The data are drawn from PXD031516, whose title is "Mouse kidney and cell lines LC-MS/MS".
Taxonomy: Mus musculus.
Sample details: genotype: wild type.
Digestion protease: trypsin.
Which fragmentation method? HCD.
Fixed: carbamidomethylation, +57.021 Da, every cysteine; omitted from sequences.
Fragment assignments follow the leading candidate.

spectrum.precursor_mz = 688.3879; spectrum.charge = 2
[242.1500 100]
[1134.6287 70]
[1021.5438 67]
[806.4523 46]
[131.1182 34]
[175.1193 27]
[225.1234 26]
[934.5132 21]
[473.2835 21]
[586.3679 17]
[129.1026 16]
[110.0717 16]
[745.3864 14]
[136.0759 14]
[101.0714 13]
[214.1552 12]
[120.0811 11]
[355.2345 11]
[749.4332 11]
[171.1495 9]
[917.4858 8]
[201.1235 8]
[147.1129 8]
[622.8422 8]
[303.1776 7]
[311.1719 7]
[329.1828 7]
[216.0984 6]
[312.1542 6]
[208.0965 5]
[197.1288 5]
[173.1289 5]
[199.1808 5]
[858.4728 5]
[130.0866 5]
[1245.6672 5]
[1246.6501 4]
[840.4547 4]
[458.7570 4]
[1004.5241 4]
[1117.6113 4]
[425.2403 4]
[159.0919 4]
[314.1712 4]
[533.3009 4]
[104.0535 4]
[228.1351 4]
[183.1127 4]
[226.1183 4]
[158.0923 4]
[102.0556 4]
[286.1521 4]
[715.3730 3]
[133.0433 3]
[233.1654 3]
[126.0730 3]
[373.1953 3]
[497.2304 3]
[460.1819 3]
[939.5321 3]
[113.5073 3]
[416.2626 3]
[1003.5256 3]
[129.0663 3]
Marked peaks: [(175.1193, "y1 +R"), (303.1776, "y2 +Q"), (416.2626, "y3 +L"), (473.2835, "y4 +G"), (586.3679, "y5 +L"), (749.4332, "y6 +Y"), (806.4523, "y7 +G"), (934.5132, "y8 +Q"), (1021.5438, "y9 +S"), (1134.6287, "y10 +L"), (242.1500, "b2 +IQ"), (355.2345, "b3 +L"), (158.0923, "y1-NH3"), (286.1521, "y2-NH3"), (917.4858, "y8-NH3"), (1003.5256, "y9-H2O"), (1004.5241, "y9-NH3"), (1117.6113, "y10-NH3"), (1245.6672, "y11-NH3"), (622.8422, "y11-H2O²⁺"), (225.1234, "b2-NH3"), (425.2403, "b4-NH3"), (214.1552, "a2"), (173.1289, "internal LS-CO"), (183.1127, "internal LS-H2O"), (201.1235, "internal LS"), (216.0984, "internal SQ"), (311.1719, "internal QLS-H2O"), (329.1828, "internal QLS"), (101.0714, "Imm-Q"), (136.0759, "Imm-Y")]
ID: IQLSQGYLGLQR
How sure: 99%
Chemical formula: C61H102N18O18
Precursor mass error: -0.5 ppm
Explained intensity: 72%
Cleavages seen: 10 of 11
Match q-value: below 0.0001
Neutral mass: 1374.761 Da